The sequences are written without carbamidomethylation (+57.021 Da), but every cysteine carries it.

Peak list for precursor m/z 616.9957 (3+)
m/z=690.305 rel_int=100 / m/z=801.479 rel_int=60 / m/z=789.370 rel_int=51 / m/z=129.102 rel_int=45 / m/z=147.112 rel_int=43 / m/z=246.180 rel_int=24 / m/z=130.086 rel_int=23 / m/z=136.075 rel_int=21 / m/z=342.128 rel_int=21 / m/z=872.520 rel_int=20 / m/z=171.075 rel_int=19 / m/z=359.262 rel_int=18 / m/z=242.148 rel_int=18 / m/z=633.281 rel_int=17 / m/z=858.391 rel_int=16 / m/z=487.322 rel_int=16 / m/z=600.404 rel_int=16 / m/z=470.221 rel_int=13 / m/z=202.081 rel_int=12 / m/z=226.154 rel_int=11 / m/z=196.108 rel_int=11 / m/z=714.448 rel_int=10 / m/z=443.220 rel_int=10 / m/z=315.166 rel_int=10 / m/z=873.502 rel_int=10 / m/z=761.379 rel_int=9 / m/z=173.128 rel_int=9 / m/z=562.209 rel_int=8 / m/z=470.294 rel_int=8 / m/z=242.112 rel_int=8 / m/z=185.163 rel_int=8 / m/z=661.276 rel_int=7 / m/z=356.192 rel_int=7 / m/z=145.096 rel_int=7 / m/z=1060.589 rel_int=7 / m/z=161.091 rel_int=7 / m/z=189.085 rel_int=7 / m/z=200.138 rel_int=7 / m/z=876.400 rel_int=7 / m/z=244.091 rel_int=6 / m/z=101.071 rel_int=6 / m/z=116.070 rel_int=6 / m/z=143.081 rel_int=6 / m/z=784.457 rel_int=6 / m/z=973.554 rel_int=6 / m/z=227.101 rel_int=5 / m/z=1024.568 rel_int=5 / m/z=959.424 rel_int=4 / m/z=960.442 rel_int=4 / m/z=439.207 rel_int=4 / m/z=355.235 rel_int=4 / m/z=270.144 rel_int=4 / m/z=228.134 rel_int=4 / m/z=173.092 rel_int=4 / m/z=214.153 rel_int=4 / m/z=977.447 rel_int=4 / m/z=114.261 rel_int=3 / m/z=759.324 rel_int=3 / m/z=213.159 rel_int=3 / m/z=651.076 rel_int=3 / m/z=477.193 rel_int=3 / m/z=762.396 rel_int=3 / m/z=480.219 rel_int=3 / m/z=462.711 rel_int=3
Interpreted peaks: 147.112: y1, 246.180: y2, 359.262: y3, 487.322: y4, 600.404: y5, 714.448: y6, 801.479: y7, 872.520: y8, 973.554: y9, 1060.589: y10, 226.154: b2, 470.221: b4, 633.281: b5, 690.305: b6, 789.370: b7, 876.400: b8, 977.447: b9, 129.102: y1-H2O, 130.086: y1-NH3, 470.294: y4-NH3, 784.457: y7-NH3, 227.101: b4-NH3(2+), 858.391: b8-H2O, 959.424: b9-H2O, 960.442: b9-NH3, 480.219: b9-H2O(2+), 761.379: a7, 145.096: int TA-CO, 161.091: int ST-CO, 171.075: int ST-H2O, 173.092: int TA, 185.163: int IV-CO, 189.085: int ST, 200.138: int NI-CO, 202.081: int SN, 213.159: int IV, 214.153: int IQ-CO, 228.134: int NI, 242.148: int IQ, 315.166: int SNI, 342.128: int PED, 356.192: int NIQ, 443.220: int SNIQ, 562.209: int PEDYG, 661.276: int PEDYGV, 101.071: imm. Q, 136.075: imm. Y
Top hit: KPEDYGVSTASNIQIVK - confident, 99%
Calculated mass: 1847.9629 Da
Backbone bonds with an ion: 14 of 16
Observed mass: 1847.965 Da
Stretches of unproven order: K1-P2, E3-D4

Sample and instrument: Protein digestion was performed with trypsin. What were the spectra measured on? Q Exactive. Fragment m/z values are singly charged equivalents where a charge could be assigned, and as recorded otherwise.